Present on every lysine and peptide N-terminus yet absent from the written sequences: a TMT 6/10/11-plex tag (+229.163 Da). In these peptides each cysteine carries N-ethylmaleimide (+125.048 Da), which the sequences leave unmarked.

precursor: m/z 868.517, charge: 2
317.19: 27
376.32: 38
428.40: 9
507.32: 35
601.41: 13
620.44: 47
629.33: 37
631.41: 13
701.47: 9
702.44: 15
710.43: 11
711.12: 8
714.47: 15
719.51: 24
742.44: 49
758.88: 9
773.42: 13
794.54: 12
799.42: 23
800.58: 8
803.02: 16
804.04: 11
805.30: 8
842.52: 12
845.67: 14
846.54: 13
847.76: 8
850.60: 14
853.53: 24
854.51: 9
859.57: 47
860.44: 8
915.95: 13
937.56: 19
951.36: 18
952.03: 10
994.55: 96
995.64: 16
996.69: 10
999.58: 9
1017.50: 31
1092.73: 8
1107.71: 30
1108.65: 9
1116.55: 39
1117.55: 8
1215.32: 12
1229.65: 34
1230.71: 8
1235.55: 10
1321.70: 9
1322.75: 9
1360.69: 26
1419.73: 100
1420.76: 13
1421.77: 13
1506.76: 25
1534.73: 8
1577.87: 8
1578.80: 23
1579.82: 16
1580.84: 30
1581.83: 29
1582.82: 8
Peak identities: 376.32 is y1, 507.32 is y2, 620.44 is y3, 719.51 is y4, 937.56 is y6, 994.55 is y7, 1107.71 is y8, 1322.75 is y10, 1419.73 is y11, 710.43 is y11++, 317.19 is b1, 629.33 is b4, 742.44 is b5, 799.42 is b6, 1017.50 is b8, 1116.55 is b9, 1229.65 is b10, 1360.69 is b11, 701.47 is y4-H2O, 702.44 is y4-NH3, 853.53 is b7-NH3, 999.58 is b8-H2O, 601.41 is a4, 714.47 is a5, 842.52 is a7, 859.57 is p-H2O++, 800.58 is b6 13C, 854.51 is b7-NH3 13C, 995.64 is y7 13C, 1108.65 is y8 13C, 1117.55 is b9 13C, 1230.71 is b10 13C, 1420.76 is y11 13C
ID: SPSQIGAFVLMK
Chance of being right: 99%
Elemental formula: C74[13C]8H136N16[15N]2O20S
Theoretical neutral mass: 1735.0108 Da
Intensity explained: 69%
Bond coverage: 9 of 11
Taxon: Mus musculus
Measured neutral mass: 1735.019 Da
Peptide ends: one end was not made by the enzyme
Order not shown by the fragments: S3-Q4, A7-F8

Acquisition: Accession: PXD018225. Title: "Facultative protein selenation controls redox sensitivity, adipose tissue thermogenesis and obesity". The sample is from Mus musculus. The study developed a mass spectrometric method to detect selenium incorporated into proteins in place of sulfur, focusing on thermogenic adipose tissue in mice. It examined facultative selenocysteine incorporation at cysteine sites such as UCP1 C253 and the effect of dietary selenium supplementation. Enzyme: trypsin. For these measurements the instrument was LTQ Orbitrap Velos and fragmentation was done by CID. Low-resolution MS/MS; allow 0.5 m/z on fragment masses.